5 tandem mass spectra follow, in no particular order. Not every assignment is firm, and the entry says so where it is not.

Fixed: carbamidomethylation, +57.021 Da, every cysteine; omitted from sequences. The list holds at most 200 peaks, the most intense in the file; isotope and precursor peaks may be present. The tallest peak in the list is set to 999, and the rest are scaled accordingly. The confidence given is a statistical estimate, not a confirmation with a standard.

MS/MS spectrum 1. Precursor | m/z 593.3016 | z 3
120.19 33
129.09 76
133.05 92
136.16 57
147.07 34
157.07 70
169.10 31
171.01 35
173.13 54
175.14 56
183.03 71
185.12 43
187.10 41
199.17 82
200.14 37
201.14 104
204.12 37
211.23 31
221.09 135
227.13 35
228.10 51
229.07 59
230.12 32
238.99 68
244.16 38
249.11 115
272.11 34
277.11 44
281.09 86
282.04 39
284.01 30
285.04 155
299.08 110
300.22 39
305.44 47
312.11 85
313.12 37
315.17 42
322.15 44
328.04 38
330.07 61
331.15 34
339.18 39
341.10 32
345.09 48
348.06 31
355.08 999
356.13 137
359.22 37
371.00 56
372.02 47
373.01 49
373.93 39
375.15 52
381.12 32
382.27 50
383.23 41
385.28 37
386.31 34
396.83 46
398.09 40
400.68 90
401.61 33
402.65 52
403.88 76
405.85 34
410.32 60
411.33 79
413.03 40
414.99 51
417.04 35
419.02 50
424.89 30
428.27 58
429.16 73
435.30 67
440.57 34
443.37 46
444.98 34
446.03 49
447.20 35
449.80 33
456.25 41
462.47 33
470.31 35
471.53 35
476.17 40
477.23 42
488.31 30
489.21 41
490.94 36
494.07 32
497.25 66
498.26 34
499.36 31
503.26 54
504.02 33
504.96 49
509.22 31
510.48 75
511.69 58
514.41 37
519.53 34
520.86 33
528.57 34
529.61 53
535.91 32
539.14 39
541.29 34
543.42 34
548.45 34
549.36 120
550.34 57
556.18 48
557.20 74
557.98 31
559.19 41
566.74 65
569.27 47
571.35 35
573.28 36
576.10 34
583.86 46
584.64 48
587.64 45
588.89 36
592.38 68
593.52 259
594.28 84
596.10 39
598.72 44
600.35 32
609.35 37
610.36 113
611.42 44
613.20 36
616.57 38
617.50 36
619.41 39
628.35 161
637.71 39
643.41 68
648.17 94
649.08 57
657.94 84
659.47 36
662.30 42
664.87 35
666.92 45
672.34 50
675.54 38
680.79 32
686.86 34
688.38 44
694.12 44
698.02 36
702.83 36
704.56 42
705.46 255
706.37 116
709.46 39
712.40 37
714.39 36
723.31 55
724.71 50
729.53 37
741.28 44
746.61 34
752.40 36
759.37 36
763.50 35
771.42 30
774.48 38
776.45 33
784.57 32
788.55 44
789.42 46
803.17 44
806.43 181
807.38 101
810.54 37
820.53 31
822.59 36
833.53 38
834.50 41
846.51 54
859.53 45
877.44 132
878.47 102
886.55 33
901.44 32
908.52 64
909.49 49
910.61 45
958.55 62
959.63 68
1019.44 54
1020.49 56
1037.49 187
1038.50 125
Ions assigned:
y1 175.14
y3 435.30
y4 549.36
y6 705.46
y7 806.43
y8 877.44
y9 1037.49
b2 201.14
b6 628.35
b8 901.44
b3-H2O 312.11
b6-H2O 610.36
y4 isotope 550.34
y6 isotope 706.37
y7 isotope 807.38
y9 isotope 1038.50
Best candidate: Q[Deamidated]AEVQAICATGVNLFR [fairly high, 95%]
Backbone bonds with an ion: 9 of 15

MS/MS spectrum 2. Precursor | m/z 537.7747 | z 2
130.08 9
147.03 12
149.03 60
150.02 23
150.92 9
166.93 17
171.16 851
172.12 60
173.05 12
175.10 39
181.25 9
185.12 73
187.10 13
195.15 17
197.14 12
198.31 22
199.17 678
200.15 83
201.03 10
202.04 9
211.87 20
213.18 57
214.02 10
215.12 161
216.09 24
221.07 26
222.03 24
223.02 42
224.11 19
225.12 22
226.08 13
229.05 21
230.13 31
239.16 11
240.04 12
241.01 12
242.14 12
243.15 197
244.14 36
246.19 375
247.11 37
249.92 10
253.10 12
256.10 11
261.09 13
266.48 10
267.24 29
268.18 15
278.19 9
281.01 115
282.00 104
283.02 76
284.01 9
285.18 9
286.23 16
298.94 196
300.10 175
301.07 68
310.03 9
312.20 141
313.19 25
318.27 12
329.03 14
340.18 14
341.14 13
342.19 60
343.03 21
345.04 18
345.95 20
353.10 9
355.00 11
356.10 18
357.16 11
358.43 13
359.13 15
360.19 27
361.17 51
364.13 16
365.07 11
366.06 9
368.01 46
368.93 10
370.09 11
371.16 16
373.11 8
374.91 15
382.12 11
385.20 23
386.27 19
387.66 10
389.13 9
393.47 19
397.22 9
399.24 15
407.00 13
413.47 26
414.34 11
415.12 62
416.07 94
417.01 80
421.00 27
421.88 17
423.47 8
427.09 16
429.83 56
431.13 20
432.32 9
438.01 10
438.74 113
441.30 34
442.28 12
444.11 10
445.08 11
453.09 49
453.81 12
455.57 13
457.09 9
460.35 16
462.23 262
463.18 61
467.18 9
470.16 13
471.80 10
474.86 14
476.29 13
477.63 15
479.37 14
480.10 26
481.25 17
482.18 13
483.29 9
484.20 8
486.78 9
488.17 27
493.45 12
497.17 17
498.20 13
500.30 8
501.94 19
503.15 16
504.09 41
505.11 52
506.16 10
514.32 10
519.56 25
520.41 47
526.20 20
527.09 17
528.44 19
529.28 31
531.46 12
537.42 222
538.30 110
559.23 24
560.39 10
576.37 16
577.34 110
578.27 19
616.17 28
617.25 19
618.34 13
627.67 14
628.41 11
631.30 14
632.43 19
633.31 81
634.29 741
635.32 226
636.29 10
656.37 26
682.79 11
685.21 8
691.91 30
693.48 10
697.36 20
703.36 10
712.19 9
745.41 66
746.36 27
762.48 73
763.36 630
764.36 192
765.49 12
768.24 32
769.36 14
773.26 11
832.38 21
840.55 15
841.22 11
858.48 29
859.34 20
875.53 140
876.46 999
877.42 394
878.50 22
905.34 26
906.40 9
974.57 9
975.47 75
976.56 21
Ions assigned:
y1 175.10
y2 246.19
y3 361.17
y4 462.23
y5 577.34
y6 634.29
y7 763.36
y8 876.46
y8++ 438.74
y9 975.47
b2 199.17
b3 312.20
b4 441.30
y5-H2O 559.23
y7-H2O 745.41
y8-H2O 858.48
a2 171.16
b4 isotope 442.28
y4 isotope 463.18
y5-H2O isotope 560.39
y5 isotope 578.27
y6 isotope 635.32
y7 isotope 764.36
y8-H2O isotope 859.34
y8 isotope 877.42
y9 isotope 976.56
Best candidate: VVLEGN[Deamidated]TDAR [fairly high, 95%]
Backbone bonds with an ion: 9 of 9

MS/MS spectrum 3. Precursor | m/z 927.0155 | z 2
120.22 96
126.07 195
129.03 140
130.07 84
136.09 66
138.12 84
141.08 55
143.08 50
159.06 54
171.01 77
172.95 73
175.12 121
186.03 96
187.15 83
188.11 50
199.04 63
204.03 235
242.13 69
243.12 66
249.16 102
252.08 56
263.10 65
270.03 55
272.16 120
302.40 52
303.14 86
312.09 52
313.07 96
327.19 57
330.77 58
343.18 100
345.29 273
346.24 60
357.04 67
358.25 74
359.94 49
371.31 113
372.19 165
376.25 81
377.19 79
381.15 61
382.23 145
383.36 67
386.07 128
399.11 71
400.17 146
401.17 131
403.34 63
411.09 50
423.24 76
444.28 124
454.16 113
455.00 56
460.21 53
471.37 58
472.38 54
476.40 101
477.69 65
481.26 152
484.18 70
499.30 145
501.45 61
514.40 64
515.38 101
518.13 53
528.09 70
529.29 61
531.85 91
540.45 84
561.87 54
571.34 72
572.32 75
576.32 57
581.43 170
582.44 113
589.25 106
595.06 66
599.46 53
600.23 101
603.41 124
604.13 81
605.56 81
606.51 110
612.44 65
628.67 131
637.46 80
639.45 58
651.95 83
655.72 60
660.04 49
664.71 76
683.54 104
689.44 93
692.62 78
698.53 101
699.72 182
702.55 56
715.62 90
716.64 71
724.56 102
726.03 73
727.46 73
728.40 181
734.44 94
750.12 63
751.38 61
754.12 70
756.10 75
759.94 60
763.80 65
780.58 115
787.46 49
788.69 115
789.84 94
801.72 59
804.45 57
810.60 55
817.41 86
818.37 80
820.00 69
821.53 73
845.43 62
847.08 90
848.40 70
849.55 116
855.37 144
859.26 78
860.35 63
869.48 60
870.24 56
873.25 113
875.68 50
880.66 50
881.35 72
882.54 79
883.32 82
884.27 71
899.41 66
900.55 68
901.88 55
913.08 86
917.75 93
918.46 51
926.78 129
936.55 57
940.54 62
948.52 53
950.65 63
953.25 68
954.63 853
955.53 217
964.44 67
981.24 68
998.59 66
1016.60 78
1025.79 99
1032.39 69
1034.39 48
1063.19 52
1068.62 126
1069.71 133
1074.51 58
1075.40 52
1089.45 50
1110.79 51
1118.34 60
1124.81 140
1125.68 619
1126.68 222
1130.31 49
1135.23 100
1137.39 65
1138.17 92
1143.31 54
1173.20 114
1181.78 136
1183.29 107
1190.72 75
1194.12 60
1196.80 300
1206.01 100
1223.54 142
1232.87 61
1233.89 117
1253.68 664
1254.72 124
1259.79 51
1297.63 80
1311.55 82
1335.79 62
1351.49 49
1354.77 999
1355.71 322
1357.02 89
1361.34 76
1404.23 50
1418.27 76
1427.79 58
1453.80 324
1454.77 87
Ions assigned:
y4 515.38
y9 954.63
y10 1068.62
y11 1125.68
y12 1196.80
y13 1253.68
y14 1354.77
y15 1453.80
b2 129.03
b5 400.17
b6 499.30
b7 600.23
b9 728.40
b11 899.41
y9-H2O 936.55
b5-H2O 382.23
b6-H2O 481.26
b8-H2O 639.45
b11-NH3 882.54
a5 372.19
a6 471.37
a7 572.32
y9 isotope 955.53
y11 isotope 1126.68
y13 isotope 1254.72
y14 isotope 1355.71
y15 isotope 1454.77
Best candidate: GATGLVTGAGNPSAAINLVR[Methyl] [low, 50%]

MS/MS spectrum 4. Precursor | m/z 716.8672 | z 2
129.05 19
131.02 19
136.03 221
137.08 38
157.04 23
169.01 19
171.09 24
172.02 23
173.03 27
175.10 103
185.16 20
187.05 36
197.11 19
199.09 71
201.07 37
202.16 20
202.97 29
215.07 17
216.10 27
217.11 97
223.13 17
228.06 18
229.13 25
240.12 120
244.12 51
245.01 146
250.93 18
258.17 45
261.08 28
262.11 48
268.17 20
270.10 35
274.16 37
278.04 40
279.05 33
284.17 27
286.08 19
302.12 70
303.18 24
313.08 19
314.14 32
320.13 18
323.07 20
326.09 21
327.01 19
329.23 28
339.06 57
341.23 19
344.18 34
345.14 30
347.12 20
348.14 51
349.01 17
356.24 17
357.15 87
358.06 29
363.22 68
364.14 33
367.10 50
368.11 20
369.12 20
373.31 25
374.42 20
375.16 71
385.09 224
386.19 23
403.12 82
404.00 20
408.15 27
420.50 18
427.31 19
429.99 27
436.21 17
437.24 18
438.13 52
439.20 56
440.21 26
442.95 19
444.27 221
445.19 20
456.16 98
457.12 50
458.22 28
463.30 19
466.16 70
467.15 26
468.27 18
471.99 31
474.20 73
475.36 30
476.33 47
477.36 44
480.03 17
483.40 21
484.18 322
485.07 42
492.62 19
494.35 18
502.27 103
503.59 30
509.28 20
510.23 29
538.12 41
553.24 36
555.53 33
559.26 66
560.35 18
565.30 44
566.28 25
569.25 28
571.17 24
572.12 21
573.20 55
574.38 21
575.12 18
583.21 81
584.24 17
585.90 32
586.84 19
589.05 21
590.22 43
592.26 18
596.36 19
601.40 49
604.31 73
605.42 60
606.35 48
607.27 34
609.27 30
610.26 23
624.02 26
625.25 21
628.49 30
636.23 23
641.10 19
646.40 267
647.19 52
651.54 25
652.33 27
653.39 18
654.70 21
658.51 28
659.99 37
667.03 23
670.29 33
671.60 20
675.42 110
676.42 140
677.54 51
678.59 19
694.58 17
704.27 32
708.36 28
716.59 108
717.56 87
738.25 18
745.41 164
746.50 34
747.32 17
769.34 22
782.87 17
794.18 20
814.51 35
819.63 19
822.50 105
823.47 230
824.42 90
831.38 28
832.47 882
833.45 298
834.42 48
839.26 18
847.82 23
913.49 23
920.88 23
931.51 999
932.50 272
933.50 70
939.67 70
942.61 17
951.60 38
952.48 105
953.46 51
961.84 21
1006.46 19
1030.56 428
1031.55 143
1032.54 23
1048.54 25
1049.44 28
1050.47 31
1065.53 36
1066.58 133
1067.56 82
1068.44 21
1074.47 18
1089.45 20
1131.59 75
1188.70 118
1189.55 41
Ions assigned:
y1 175.10
y4 444.27
y5 559.26
y6 646.40
y7 745.41
y8 832.47
y9 931.51
y10 1030.56
y12 1188.70
b2 245.01
b3 302.12
b4 403.12
b5 502.27
y9-H2O 913.49
b3-H2O 284.17
b4-H2O 385.09
b5-H2O 484.18
b6-H2O 583.21
b7-H2O 670.29
b8-H2O 769.34
a2 217.11
a4 375.16
a5 474.20
b4 isotope 404.00
y4 isotope 445.19
b5-H2O isotope 485.07
y5 isotope 560.35
y7 isotope 746.50
y8 isotope 833.45
y9 isotope 932.50
y10 isotope 1031.55
y12 isotope 1189.55
Best candidate: N[Deamidated]EGTVVSVSDGIVR [high, 99%]
Backbone bonds with an ion: 10 of 13

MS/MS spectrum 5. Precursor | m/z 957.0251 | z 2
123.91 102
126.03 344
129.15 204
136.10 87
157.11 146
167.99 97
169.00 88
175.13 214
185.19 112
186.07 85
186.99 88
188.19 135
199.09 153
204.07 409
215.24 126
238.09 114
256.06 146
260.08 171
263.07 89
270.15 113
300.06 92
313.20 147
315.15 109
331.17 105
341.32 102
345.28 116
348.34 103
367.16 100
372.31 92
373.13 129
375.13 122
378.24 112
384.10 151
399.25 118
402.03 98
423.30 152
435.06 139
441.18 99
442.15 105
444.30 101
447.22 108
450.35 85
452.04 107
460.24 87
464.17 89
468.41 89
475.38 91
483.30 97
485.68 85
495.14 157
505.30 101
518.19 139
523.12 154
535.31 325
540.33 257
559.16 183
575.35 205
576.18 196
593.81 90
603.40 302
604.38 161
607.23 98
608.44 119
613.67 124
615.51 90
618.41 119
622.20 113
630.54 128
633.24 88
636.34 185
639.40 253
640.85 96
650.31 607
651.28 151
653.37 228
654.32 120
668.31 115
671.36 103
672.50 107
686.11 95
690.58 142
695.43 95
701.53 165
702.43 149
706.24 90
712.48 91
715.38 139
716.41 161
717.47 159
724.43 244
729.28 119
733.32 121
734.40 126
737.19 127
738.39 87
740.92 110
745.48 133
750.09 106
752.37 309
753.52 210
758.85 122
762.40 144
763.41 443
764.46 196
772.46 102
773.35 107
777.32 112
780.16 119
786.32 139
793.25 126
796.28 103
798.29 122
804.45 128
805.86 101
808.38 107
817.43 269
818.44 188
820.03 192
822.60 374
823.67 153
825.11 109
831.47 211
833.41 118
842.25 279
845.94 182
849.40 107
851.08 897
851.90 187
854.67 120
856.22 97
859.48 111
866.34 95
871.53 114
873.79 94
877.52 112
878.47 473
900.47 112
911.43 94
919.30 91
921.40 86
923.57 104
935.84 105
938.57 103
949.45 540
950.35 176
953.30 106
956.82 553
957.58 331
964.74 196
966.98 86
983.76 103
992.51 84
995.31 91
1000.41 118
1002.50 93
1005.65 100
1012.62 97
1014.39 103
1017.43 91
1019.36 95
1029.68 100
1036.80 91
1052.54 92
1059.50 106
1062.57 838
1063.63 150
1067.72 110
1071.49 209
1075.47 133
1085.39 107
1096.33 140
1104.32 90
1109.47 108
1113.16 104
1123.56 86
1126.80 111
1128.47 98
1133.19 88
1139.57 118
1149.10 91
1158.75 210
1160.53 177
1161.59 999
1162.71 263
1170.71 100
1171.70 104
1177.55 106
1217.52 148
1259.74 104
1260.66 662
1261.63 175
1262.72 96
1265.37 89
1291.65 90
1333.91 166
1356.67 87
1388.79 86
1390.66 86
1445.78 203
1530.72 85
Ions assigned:
y5 535.31
y6 650.31
y7 763.41
y8 878.47
y9 949.45
y10 1062.57
y11 1161.59
y12 1260.66
y13 1388.79
y14 1445.78
y16++ 822.60
y17++ 851.08
b3 270.15
b4 367.16
b7 653.37
b8 752.37
y4-H2O 460.24
y6-NH3 633.24
b5-H2O 450.35
b7-NH3 636.34
b8-H2O 734.40
a2 185.19
a8 724.43
y6 isotope 651.28
b7 isotope 654.32
y7 isotope 764.46
y9 isotope 950.35
y10 isotope 1063.63
y11 isotope 1162.71
y12 isotope 1261.63
Best candidate: LVGPTGQVVLADIN[Deamidated]GSMLK [high, 99%]
Backbone bonds with an ion: 13 of 18

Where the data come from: Digest: trypsin. Fragmentation by HCD; spectra measured on Orbitrap Fusion. MS2 resolution: low (0.5 m/z tolerance).